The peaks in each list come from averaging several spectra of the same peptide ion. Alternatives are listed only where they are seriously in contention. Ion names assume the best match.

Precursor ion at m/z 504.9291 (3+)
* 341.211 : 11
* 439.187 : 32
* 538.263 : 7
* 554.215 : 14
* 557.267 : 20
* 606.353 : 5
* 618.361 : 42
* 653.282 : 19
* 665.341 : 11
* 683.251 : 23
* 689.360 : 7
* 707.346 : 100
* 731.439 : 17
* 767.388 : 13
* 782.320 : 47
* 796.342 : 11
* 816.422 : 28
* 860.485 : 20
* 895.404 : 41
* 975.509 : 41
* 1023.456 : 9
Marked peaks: 341.211 -> int(IIN) | 439.187 -> b4 | 538.263 -> b5 | 618.361 -> y5 | 653.282 -> b6 | 707.346 -> y12++ | 731.439 -> y6 | 782.320 -> b7 | 860.485 -> y7 | 895.404 -> b8 | 975.509 -> y8
Call: VSDHVDEIINMIK - 0.99
Molecular formula: C65H109N17O22S
Theoretical neutral mass: 1511.7654 Da
Explained intensity: 73%
Backbone bonds with an ion: 6 of 12
Source protein: Cysteine--tRNA ligase CPS1, chloroplastic/mitochondrial (CPS1, A0A1D6LAG9)
Stretches of unproven order: S2-H4, I9-K13

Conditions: The sample under study is from Zea mays. The fragmentation method was CID.